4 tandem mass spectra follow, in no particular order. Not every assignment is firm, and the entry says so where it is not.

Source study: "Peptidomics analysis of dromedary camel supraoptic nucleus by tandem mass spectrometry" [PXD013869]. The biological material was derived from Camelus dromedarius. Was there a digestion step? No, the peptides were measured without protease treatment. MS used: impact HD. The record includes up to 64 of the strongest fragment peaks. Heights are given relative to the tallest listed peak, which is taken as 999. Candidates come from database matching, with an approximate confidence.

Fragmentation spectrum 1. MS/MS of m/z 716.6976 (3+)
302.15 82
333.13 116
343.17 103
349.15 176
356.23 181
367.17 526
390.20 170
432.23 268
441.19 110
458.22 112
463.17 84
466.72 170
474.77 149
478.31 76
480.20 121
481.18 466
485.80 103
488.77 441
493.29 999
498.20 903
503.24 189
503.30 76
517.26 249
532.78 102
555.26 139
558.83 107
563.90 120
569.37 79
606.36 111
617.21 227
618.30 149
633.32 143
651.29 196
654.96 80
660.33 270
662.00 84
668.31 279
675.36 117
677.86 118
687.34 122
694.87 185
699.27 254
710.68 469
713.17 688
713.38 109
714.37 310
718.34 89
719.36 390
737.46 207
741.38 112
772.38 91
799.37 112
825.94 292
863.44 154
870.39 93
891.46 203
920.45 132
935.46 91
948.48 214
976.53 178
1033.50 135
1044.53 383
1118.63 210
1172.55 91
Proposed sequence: KQVHPDTGISSKAMGIMNSF
How sure: very strong
Modifications: none
Stretches of unproven order: K1-V3, P5-G8, S10-K12, G15-I16, S19-F20
Ions assigned: 302.15 -> MGI internal | 333.13 -> MNS internal | 349.15 -> y3-H2O | 356.23 -> b3 | 367.17 -> y3 | 432.23 -> b8^2 | 480.20 -> y4-H2O | 481.18 -> y4-NH3 | 488.77 -> b9^2 | 493.29 -> b4 | 498.20 -> y4 | 651.29 -> y6-NH3 | 668.31 -> y6 | 675.36 -> b13^2 | 825.94 -> b16^2 | 863.44 -> b8 | 870.39 -> y8 | 891.46 -> b17^2 | 948.48 -> b18^2 | 976.53 -> b9 | 1172.55 -> y11

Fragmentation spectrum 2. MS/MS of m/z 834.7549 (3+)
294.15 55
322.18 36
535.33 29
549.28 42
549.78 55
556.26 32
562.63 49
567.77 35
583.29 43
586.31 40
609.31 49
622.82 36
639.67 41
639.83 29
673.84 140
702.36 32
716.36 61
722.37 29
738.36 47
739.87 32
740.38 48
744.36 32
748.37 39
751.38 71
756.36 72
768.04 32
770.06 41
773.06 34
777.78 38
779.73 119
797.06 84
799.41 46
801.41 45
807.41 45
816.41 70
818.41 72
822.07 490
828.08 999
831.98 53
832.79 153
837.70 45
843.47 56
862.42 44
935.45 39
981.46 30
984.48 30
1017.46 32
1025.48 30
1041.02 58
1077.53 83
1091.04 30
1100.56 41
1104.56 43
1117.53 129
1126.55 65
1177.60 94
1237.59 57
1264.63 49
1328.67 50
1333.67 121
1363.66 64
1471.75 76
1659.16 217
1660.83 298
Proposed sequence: IHAVANNQDKLEFEDGSVLKQF
How sure: strong
Modifications: none
Stretches of unproven order: V4-E12, F13-V18, Q21-F22
Ions assigned: 294.15 -> y2 | 322.18 -> b3 | 535.33 -> y4 | 702.36 -> b7-H2O | 751.38 -> y20^3 | 797.06 -> y21^3 | 984.48 -> b18^2 | 1041.02 -> b19^2 | 1091.04 -> y19^2 | 1126.55 -> y20^2 | 1333.67 -> b12

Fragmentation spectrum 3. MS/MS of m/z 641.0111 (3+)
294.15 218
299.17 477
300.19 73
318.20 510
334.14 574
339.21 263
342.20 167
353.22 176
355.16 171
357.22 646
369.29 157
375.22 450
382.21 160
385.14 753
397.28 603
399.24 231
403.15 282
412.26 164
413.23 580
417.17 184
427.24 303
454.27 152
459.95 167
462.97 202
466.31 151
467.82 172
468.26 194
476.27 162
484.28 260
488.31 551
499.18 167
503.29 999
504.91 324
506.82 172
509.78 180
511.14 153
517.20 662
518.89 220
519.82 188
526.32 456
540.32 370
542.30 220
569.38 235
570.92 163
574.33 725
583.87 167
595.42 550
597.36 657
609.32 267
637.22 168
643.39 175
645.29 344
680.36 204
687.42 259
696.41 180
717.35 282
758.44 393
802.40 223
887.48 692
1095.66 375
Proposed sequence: DGTENKSKFGANAILGVSL
How sure: strong
Modifications: none
Stretches of unproven order: D1-E4, S7-I14, V17-L19
Ions assigned: 300.19 -> y3-H2O | 318.20 -> y3 | 357.22 -> y4-H2O | 375.22 -> y4 | 385.14 -> b4-H2O | 403.15 -> b4 | 412.26 -> NAIL internal | 488.31 -> y5 | 499.18 -> b5-H2O | 517.20 -> b5 | 645.29 -> b6 | 717.35 -> b14^2 | 802.40 -> b16^2

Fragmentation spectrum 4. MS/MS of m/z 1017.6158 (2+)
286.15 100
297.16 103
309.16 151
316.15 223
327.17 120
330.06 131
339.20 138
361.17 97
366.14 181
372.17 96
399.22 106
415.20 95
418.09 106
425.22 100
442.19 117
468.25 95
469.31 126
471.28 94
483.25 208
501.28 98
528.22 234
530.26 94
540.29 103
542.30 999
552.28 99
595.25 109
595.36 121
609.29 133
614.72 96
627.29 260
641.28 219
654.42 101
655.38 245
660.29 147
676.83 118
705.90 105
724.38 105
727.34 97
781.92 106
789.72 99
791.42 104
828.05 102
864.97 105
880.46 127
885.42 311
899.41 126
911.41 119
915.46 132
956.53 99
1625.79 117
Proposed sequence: NKLLGKVTIAQGGVLPNIQA
How sure: weak
Ions assigned: 339.20 -> b3-NH3 | 469.31 -> b4 | 542.30 -> y5 | 654.42 -> b6 | 655.38 -> y6